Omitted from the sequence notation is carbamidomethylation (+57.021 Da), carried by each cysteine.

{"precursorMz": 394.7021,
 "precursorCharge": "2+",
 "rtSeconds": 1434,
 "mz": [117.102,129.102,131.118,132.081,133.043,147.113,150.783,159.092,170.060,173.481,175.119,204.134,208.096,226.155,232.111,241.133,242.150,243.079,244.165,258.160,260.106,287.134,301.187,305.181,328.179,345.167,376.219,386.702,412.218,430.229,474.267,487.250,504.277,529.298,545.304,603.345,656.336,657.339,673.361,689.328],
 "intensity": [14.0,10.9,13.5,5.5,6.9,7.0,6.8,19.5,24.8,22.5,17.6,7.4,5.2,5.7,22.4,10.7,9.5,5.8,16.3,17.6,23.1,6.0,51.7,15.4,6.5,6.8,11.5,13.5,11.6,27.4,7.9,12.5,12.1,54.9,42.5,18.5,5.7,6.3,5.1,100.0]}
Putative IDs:
  VCVEGPK, 0.99
Modifications: only the fixed ones
Bond coverage: 6 of 6
Protein match: Malonyl-CoA:ACP transacylase (MAT) domain-containing protein (CHLRE_14g621650v5, A0A2K3CY26)
Residues: 89-95
Annotated peaks: 147.113: y(1), 244.165: y(2), 301.187: y(3), 430.229: y(4), 529.298: y(5), 689.328: y(6), 345.167: y(6)++, 260.106: b(2), 129.102: y(1)-H2O, 226.155: y(2)-H2O, 412.218: y(4)-H2O, 232.111: a(2), 133.043: imm. C(cam)
Probably mixed in: WVQATGK, 2+, precursor 395.22. Ions: 204.134: y(2), 305.181: y(3), 376.219: y(4), 504.277: y(5), 603.345: y(6)

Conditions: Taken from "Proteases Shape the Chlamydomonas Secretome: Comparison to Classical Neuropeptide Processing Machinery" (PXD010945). The sample is from Chlamydomonas reinhardtii. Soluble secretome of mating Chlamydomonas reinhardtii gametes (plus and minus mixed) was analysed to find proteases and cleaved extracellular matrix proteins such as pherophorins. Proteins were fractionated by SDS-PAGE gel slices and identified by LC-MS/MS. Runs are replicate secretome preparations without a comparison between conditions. Sample details: material: soluble secretome of mating gametes; extract: SDS-PAGE gel slice, tryptic digest. Cleaved with trypsin. Tandem mass spectra were obtained on Orbitrap Fusion by means of HCD fragmentation.